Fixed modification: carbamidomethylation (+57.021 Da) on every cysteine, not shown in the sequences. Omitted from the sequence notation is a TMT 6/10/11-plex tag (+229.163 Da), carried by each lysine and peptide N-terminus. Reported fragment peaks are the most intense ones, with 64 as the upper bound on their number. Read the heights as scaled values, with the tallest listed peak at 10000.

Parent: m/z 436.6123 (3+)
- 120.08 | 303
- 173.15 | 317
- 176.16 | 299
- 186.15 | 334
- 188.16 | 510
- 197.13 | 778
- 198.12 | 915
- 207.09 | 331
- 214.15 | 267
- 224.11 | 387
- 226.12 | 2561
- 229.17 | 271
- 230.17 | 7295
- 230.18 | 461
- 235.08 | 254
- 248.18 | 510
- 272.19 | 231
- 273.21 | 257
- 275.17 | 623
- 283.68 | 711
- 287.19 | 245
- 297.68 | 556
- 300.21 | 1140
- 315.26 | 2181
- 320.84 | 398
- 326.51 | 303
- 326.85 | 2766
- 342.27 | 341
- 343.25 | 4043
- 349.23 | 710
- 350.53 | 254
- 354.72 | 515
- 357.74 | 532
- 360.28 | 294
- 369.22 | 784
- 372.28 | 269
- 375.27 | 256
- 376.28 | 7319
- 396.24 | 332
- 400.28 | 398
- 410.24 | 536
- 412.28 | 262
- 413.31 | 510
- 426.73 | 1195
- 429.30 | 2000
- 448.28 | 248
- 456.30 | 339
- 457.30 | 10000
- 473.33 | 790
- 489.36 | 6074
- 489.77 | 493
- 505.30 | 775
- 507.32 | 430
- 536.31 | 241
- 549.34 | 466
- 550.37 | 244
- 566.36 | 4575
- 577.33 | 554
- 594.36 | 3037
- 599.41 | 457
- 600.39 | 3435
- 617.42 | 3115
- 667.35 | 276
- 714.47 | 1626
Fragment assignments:
198.12,int. PQ-CO
226.12,int. PQ
230.17,tag ion
297.68,b(3)++
315.26,a(1)
343.25,b(1)
349.23,y(4)-NH3++
357.74,y(4)++
376.28,y(1)
410.24,b(5)++
429.30,a(2)
457.30,b(2)
489.36,y(2)
566.36,a(3)
577.33,b(3)-NH3
594.36,b(3)
599.41,y(3)-H2O
600.39,y(3)-NH3
617.42,y(3)
714.47,y(4)
Proposed peptide: INHPQIK
Confidence: 98%
Modified residues: only the fixed ones
Formula: C54[13C]8H104N14[15N]2O14
Theoretical neutral mass: 1306.8127 Da
Precursor mass error: +1.8 ppm
Matched intensity: 74%
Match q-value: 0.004

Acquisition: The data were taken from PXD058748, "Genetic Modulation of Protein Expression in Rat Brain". The sample was sourced from Rattus norvegicus. The sample: material: whole brain. Enzyme: trypsin. Spectra were acquired by HCD fragmentation; the instrument was Orbitrap Fusion.